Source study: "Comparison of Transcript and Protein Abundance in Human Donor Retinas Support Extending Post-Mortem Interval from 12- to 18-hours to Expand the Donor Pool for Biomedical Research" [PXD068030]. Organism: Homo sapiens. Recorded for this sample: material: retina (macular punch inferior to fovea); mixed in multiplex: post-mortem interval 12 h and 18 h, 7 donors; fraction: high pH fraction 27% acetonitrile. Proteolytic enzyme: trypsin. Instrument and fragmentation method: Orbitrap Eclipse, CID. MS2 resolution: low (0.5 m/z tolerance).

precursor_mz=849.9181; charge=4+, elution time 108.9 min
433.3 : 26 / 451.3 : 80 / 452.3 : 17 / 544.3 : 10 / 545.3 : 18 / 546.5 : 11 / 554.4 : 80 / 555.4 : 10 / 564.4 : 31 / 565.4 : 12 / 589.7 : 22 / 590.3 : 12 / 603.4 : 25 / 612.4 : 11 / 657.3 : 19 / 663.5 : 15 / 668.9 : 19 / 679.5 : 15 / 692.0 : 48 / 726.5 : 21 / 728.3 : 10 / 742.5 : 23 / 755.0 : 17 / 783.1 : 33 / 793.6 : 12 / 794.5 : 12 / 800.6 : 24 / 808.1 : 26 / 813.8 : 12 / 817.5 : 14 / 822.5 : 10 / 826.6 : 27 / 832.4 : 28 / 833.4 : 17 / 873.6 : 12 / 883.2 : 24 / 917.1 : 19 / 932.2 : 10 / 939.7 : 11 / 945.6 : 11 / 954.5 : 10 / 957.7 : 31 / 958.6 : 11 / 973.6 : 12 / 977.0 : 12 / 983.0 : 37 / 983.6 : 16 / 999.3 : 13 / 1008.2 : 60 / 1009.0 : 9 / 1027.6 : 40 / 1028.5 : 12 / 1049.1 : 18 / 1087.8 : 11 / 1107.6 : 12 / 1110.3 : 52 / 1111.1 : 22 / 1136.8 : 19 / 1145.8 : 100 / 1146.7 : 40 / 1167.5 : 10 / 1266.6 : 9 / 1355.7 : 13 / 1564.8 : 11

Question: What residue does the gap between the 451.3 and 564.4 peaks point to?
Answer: Subtraction gives 113.1, which matches the residue mass of leucine or isoleucine (L/I) (113.1).

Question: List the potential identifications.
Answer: [TMTpro]-GDQDATMSILDISMMTGFAPDTDDLK[TMTpro]
Chance of being right: 0.99

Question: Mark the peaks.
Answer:
| m/z | ion |
|---|---|
| 1145.8 | b19++ |
| 554.4 | y7++ |
| 451.3 | y1+ |
| 1008.2 | b16++ |
| 1110.3 | b18++ |
| 692.0 | y10++ |
| 1027.6 | b17-H2O++ |
| 783.1 | b12++ |
| 564.4 | y2+ |
| 957.7 | b15++ |
| 826.6 | b13++ |
| 808.1 | y12++ |
| 433.3 | y1-H2O+ |
| 883.2 | b14-H2O++ |
| 742.5 | y11++ |
| 1136.8 | b19-H2O++ |
| 917.1 | y14++ |
| 452.3 | y1+ isotope |
| 679.5 | y3+ |
| 663.5 | y9++ |
| 817.5 | b13-H2O++ |
| 565.4 | y2+ isotope |
| 1107.6 | y7+ |
| 794.5 | y4+ |
| 973.6 | y15++ |
| 873.6 | y13++ |
| 1087.8 | y17++ |
| 1564.8 | b12+ |

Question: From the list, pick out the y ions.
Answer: y1, y2, y3, y4, y7, y9, y10, y11, y12, y13, y14, y15 and y17.

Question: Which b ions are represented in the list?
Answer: b12, b13, b15, b16, b18 and b19.